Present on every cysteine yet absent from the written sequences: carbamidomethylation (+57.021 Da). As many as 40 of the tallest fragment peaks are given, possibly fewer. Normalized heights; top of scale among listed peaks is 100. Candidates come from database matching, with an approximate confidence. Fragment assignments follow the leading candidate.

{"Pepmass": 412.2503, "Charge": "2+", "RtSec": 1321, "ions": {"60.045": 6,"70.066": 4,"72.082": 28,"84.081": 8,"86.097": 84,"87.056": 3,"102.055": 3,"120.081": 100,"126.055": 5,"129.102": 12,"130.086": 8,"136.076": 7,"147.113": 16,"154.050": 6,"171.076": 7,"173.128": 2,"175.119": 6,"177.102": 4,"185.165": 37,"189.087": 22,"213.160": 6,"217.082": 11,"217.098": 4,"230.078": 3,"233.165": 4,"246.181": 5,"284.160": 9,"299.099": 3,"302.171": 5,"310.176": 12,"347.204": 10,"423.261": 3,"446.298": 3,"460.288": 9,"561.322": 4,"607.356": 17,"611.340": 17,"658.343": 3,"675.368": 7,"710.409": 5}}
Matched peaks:
* 147.113 = y1
* 310.176 = y2
* 423.261 = y3
* 611.340 = y5
* 710.409 = y6
* 213.160 = b2
* 129.102 = y1-H2O
* 130.086 = y1-NH3
* 185.165 = a2
* 171.076 = int(ST-H2O)
* 189.087 = int(ST)
* 284.160 = int(STL-H2O)
* 302.171 = int(STL)
* 60.045 = S immonium
* 72.082 = V immonium
* 84.081 = K-NH3 immonium
* 86.097 = L/I immonium
* 136.076 = Y immonium
Interpretation: LVSTLYK
Certainty: near certain
Other candidates: none close
Modified residues: none; Molecular formula: C39H66N8O11; Monoisotopic mass: 822.4851 Da; Matched intensity: 58%; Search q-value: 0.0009

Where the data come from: Enzymatic digestion was performed using trypsin. The method of fragmentation was HCD.